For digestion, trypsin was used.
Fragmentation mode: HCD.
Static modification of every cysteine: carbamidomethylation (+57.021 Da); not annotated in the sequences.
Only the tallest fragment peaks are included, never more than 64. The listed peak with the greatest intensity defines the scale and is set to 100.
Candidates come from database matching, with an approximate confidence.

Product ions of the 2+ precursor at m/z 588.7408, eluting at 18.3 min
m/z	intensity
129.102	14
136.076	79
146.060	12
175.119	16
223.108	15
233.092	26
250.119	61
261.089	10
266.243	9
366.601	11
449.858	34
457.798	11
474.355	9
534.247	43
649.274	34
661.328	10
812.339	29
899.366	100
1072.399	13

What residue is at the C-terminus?
Arginine [R].

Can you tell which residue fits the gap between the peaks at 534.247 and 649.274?
The gap is 115.027, which matches aspartate (D), residue mass 115.027.

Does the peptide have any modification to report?
None to report.

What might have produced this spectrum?
NYSYDNMNR (high)

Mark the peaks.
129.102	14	none
136.076	79	imm Y
146.060	12	none
175.119	16	y_1
223.108	15	none
233.092	26	none
250.119	61	a_2
261.089	10	b_2-NH3
266.243	9	none
366.601	11	none
449.858	34	none
457.798	11	none
474.355	9	none
534.247	43	y_4
649.274	34	y_5
661.328	10	none
812.339	29	y_6
899.366	100	y_7
1072.399	13	none

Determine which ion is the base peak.
At m/z 899.366: y_7, corresponding to the last 7 residues (SYDNMNR), charge 1+.

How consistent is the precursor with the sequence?
Against the calculated m/z of 588.7406, the error is +0.4 ppm.

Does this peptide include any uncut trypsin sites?
No site was missed.